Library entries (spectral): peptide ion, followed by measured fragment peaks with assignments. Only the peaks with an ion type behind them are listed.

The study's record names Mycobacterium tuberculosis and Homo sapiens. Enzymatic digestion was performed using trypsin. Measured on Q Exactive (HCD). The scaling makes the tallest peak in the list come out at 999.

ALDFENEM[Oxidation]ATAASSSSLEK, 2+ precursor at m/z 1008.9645
1423.635 / 84 y14-H2O
1051.523 / 606 y11
980.487 / 596 y10
879.439 / 452 y9
808.402 / 548 y8
737.368 / 485 y7
650.335 / 341 y6
576.265 / 156 b5
563.303 / 277 y5
548.267 / 98 a5
476.273 / 195 y4
447.223 / 98 b4
419.228 / 194 a4
392.143 / 219 int(DFE)
389.240 / 136 y3
300.153 / 999 b3
277.117 / 253 int(FE)
276.156 / 121 y2
263.102 / 273 int(DF)
258.144 / 159 y2-H2O
249.122 / 100 int(FE-CO)
235.107 / 479 int(DF-CO)
229.117 / 162 int(LD)
201.123 / 105 int(SL)
185.128 / 442 b2
157.133 / 500 a2
147.112 / 133 y1
129.102 / 143 y1-H2O
120.081 / 642 imm F
Posterior probability: 90%